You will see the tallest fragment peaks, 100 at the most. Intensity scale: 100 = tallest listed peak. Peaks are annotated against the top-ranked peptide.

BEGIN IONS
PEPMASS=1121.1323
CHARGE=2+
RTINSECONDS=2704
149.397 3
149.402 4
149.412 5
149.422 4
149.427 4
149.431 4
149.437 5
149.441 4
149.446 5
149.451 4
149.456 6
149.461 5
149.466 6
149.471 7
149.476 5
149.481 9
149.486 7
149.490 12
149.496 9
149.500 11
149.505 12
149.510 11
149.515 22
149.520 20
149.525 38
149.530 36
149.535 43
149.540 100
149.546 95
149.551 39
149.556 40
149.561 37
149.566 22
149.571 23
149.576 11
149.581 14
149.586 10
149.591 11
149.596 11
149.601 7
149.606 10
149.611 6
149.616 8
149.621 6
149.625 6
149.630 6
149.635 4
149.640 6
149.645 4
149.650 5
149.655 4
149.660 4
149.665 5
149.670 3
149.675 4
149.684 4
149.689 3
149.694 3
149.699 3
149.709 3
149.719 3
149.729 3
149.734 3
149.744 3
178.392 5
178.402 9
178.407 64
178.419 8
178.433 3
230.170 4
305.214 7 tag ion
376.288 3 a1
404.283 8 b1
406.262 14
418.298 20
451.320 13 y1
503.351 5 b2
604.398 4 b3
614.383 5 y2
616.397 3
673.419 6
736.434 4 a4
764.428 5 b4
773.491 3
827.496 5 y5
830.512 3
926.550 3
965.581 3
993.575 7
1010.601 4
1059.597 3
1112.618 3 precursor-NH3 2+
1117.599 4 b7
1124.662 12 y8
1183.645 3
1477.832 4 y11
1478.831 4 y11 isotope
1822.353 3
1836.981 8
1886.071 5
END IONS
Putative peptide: [TMTpro]-VVTC[Carbamidomethyl]PQQPSLGGVYK[TMTpro]
Probability correct: 0.80
Measured neutral mass: 2240.250 Da

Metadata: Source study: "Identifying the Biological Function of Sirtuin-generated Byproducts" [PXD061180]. The sample under study is from Homo sapiens. Experimental condition: strain: HCT116; material: cell lysate; extract: soluble fraction after 48-58 °C heat gradient; multiplexed treatments: water control, O-acetyl-ADP-ribose, ADP-ribose, nicotinamide, NAD, AMP (1 mM each). Proteins were proteolysed with trypsin. Fragmentation was carried out by HCD, with Orbitrap Fusion Lumos as the instrument.